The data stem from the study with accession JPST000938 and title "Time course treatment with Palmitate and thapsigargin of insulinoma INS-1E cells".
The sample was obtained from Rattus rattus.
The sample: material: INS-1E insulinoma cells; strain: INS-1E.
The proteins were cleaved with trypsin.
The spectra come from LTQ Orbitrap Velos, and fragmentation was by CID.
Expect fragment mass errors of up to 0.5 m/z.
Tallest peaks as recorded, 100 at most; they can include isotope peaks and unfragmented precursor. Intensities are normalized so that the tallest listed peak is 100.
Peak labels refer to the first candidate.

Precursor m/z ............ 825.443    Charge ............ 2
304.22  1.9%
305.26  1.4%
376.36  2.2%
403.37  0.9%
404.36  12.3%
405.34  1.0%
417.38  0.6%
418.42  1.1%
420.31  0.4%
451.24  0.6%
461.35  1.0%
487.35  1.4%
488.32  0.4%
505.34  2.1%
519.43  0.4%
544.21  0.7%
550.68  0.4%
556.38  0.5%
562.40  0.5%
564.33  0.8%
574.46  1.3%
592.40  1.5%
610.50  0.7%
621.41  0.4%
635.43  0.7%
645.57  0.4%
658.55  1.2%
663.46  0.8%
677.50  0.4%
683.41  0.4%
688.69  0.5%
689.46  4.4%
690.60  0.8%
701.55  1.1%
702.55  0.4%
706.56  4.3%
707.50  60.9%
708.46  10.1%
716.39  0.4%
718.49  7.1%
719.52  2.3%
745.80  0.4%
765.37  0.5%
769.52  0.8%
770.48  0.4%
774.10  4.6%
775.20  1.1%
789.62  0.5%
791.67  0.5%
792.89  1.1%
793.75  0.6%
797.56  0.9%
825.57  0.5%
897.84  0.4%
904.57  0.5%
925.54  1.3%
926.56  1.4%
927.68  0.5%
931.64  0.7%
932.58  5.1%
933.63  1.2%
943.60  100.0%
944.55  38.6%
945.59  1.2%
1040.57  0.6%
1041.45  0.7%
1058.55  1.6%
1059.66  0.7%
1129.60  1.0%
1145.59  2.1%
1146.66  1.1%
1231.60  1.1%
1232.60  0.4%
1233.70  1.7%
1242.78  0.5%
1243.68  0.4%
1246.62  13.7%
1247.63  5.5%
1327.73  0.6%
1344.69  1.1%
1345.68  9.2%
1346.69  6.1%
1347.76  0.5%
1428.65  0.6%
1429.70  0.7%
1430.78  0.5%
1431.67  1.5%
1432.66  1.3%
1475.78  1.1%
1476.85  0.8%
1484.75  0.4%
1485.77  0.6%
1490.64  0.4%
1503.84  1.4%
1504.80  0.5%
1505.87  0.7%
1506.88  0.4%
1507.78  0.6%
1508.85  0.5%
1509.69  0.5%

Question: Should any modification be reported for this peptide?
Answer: Yes. Reportable: an iTRAQ 8-plex tag on the N-terminus.

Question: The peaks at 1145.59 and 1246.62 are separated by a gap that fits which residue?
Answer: Peak-to-peak difference 101.03; matches threonine (T), residue mass 101.05.

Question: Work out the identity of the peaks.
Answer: 376.36: a1+ | 404.36: b1+ | 405.34: b1+ 13C | 505.34: b2+ | 689.46: b4-H2O+ | 690.60: b4-H2O+ 13C | 707.50: b4+ | 708.46: b4+ 13C | 718.49: y6+ | 719.52: y6+ 13C | 932.58: b6+ | 933.63: b6+ 13C | 943.60: y8+ | 944.55: y8+ 13C | 1145.59: y10+ | 1146.66: y10+ 13C | 1246.62: y11+ | 1247.63: y11+ 13C

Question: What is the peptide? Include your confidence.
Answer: [+304.2054]-VTSDPQPGFLER [firm]

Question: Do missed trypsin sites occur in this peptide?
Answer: Count: 0.

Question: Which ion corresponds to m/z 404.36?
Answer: Ion b1+ is the peak at m/z 404.36: the first residue (V), charge 1+.